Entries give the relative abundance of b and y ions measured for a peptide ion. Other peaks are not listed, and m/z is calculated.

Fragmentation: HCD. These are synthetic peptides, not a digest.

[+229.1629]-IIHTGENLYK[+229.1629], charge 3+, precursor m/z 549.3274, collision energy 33
270.173	1	y2^2
297.202	23	b3^2
343.254	10	b1
347.726	20	b4^2
376.237	8	b5^2
376.276	44	y1
440.758	38	b6^2
456.338	34	b2
497.780	88	b7^2
527.293	2	y7^2
539.339	100	y2
554.322	26	b8^2
593.397	26	b3
595.822	2	y8^2
635.853	2	b9^2
652.423	22	y3
694.445	4	b4
751.466	2	b5
766.466	18	y4
880.509	3	b6
895.509	4	y5
952.530	9	y6
994.552	2	b7
1053.578	2	y7

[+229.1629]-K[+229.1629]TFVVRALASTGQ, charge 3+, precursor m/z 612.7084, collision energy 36
147.076	100	y1
204.098	76	y2
294.218	21	b1^2
305.146	15	y3
344.742	10	b2^2
392.178	5	y4
418.276	23	b3^2
463.215	3	y5
467.810	20	b4^2
517.344	17	b5^2
595.395	16	b6^2
630.913	7	b7^2
687.455	27	b8^2
722.974	33	b9^2
766.490	45	b10^2
817.014	46	b11^2
845.524	60	b12^2
902.505	9	y9
1001.574	10	y10
1033.681	3	b5
1148.642	7	y11
1249.690	12	y12

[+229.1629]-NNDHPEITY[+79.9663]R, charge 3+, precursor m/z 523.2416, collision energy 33
175.119	11	y1
344.213	3	b1
355.675	24	b4^2
404.201	2	b5^2
418.149	4	y2
429.691	86	y6^2
458.256	8	b2
468.722	14	b6^2
498.221	5	y7^2
519.196	23	y3
525.264	2	b7^2
573.283	100	b3
632.280	48	y4
697.303	2	b9^2
710.342	58	b4
761.323	23	y5
858.376	46	y6

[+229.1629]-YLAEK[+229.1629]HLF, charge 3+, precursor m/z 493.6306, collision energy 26
166.086	4	y1
279.170	10	y2
387.247	5	y4^2
393.234	2	b1
416.229	5	y3
506.318	4	b2
532.331	90	b5^2
577.355	5	b3
600.861	100	b6^2
657.403	2	b7^2
706.397	8	b4
773.487	2	y4

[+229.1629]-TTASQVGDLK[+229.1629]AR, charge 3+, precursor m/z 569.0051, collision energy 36
175.119	53	y1
246.156	4	y2
302.211	4	y3^2
331.218	13	b1
358.753	100	y4^2
416.266	6	y5^2
432.266	7	b2
444.777	4	y6^2
494.311	3	y7^2
503.303	20	b3
558.340	7	y8^2
590.335	18	b4
601.856	9	y9^2
637.375	12	y10^2
687.899	24	y11^2
716.498	7	y4
718.393	36	b5
730.430	19	b10^2
765.948	31	b11^2
817.462	9	b6
831.525	5	y5
888.546	20	y6
987.615	9	y7
989.510	41	b8
1102.594	4	b9
1202.705	7	y9